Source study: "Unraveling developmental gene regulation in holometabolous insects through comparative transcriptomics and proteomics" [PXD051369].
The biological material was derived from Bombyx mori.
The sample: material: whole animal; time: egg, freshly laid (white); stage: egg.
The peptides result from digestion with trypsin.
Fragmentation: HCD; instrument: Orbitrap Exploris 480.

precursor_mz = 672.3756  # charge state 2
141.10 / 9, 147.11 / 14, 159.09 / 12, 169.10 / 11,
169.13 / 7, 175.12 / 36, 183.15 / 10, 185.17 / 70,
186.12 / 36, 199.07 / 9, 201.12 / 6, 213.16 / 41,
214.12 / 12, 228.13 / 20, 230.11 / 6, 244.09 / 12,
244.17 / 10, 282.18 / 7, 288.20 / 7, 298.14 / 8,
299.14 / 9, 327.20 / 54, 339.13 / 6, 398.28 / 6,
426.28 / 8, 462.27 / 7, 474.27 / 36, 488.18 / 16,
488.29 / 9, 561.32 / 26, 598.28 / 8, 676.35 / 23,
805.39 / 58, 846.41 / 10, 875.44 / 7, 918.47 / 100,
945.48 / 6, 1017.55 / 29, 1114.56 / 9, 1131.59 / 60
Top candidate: VLNVLEDC(cam)IIR (good, 90%)
Mods: carbamidomethylation on C8 | Molecular formula: C58H102N16O18S | Calculated mass: 1342.7279 Da | Explained intensity: 72% | Protein's organism: Bombyx mori | Measured neutral mass: 1342.737 Da | Order taken from the database: V1-L2, C8-I9
Matched peaks:
175.12,y1
288.20,y2
561.32,y4
676.35,y5
805.39,y6
918.47,y7
1017.55,y8
1131.59,y9
213.16,b2
327.20,b3
426.28,b4
1114.56,y9-17
185.17,a2
398.28,a4
186.12,int(NV-28)
214.12,int(NV)
228.13,int(LN)